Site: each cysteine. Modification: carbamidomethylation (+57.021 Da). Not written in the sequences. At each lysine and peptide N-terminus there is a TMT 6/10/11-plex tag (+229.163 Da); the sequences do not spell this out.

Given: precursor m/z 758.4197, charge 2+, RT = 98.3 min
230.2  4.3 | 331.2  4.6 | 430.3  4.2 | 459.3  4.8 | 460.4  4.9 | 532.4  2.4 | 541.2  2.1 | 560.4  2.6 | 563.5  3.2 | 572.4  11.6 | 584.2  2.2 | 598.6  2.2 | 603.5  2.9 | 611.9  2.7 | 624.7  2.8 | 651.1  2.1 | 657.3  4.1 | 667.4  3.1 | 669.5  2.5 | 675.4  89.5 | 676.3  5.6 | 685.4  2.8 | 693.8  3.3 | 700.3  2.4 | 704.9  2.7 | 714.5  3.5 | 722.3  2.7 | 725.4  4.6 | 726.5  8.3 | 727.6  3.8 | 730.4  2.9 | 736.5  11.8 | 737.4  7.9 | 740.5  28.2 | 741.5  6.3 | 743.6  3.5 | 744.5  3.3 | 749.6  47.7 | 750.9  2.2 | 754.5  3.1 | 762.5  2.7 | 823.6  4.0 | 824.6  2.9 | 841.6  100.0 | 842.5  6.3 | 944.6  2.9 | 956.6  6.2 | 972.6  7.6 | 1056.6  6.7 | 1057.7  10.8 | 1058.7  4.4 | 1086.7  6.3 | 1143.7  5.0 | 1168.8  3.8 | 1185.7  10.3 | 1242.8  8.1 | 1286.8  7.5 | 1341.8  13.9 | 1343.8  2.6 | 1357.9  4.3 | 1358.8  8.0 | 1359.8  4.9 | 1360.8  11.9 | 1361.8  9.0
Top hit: TQTDSPLNGVVR
Certainty: 0.99
Next best: none
PTMs: only the fixed ones
Theoretical neutral mass: 1514.8256 Da
Mass error: -0.5 ppm
Intensity explained: 63%
Protein: Vascular cell adhesion protein 1 (Vcam1, P29533)
Position in protein: 349-360
Measured neutral mass: 1514.825 Da
Peak annotations: 331.2 -> b_1; 430.3 -> y_4; 459.3 -> b_2; 532.4 -> a_3; 560.4 -> b_3; 675.4 -> b_4; 676.3 -> b_4 isotope; 736.5 -> y_7-H2O; 749.6 -> prec-H2O^2+; 754.5 -> y_7; 762.5 -> b_5; 823.6 -> y_8-H2O; 841.6 -> y_8; 944.6 -> a_7; 956.6 -> y_9; 972.6 -> b_7; 1057.7 -> y_10; 1086.7 -> b_8; 1143.7 -> b_9; 1168.8 -> y_11-NH3; 1185.7 -> y_11; 1242.8 -> b_10; 1341.8 -> b_11

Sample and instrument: Source species: Mus musculus. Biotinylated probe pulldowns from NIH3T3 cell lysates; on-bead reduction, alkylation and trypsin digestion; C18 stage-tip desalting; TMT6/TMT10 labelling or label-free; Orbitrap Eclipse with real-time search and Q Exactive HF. Experimental condition: strain: NIH3T3; material: cell lysate; extract: biotinylated 20(S)-hydroxycholesterol probe pulldown; method: TMT10plex labelling, real-time search. Protein cleavage by trypsin. Dissociation method: CID. Fragment tolerance: 0.5 m/z.